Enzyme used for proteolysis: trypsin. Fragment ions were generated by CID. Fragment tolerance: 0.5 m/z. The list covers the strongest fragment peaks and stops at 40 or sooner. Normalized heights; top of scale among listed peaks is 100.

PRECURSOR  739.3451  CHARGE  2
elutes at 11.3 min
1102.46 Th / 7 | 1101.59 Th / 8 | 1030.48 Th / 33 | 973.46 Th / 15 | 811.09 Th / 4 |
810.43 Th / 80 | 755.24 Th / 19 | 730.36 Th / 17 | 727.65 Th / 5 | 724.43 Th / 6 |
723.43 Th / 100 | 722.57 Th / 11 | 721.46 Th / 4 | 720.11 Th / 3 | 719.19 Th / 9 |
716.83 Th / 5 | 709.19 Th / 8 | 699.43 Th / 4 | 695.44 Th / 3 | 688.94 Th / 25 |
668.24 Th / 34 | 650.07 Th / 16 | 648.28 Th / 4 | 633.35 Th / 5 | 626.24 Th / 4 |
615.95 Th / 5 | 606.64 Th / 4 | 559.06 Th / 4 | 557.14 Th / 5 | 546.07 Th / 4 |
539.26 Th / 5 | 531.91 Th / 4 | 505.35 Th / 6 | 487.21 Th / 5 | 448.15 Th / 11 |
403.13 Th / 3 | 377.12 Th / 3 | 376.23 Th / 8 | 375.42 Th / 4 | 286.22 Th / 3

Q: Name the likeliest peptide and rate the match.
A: SC[Carbamidomethyl]EAGYSPSYK[TMT6plex]
Reliability: secure, 99%

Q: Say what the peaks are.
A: 723.43 -> y4 | 810.43 -> y5 | 668.24 -> b6 | 1030.48 -> y7 | 755.24 -> b7 | 730.36 -> parent-H2O^2+ | 650.07 -> b6-H2O | 973.46 -> y6 | 448.15 -> b4 | 376.23 -> y1 | 1101.59 -> y8 | 724.43 -> y4 13C | 539.26 -> y2 | 615.95 -> y9^2+ | 626.24 -> y3 | 377.12 -> b3